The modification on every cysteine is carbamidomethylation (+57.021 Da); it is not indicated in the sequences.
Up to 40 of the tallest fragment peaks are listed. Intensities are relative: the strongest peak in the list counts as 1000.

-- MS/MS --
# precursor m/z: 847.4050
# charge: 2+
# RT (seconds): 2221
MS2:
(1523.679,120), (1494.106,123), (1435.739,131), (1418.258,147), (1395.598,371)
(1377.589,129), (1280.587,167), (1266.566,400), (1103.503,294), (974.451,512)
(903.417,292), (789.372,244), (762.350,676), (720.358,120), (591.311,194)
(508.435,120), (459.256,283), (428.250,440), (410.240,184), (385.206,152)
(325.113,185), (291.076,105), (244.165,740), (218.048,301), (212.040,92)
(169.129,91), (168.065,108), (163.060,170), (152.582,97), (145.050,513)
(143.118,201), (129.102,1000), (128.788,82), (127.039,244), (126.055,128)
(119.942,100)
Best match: AVKEYEANGGTDSGAPK
Confidence in the match: firm
Precursor error: -0.0 ppm
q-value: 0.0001
Protein: High mobility group protein Z (HmgZ, Q06943)
Location: 67-83
Precursor neutral mass: 1692.795 Da
Peak identities: 244.165 = y2 +PK; 459.256 = y5 +SGA; 789.372 = y9; 903.417 = y10 +N; 974.451 = y11 +A; 1103.503 = y12 +E; 1266.566 = y13 +Y; 1395.598 = y14 +E; 1523.679 = y15 +K; 762.350 = y15++; 428.250 = b4; 591.311 = b5 +Y; 720.358 = b6 +E; 129.102 = y1-H2O; 1377.589 = y14-H2O; 410.240 = b4-H2O; 143.118 = a2

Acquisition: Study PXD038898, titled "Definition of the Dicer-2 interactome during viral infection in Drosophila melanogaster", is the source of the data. Species: Drosophila melanogaster. The study maps in vivo protein partners of Dicer-2 in adult fruit flies by anti-GFP immunoprecipitation and mass spectrometry. Dicer-2 null flies complemented with wild-type, helicase-mutant or RNase III-mutant GFP::Dicer-2 were compared with control lines (wild-type and GFP-expressing) after mock (TRIS) or Drosophila C virus injection, in triplicate. The sample: material: whole adult flies; extract: anti-GFP immunoprecipitate. Protease used: trypsin. Instrument for these spectra: Q Exactive.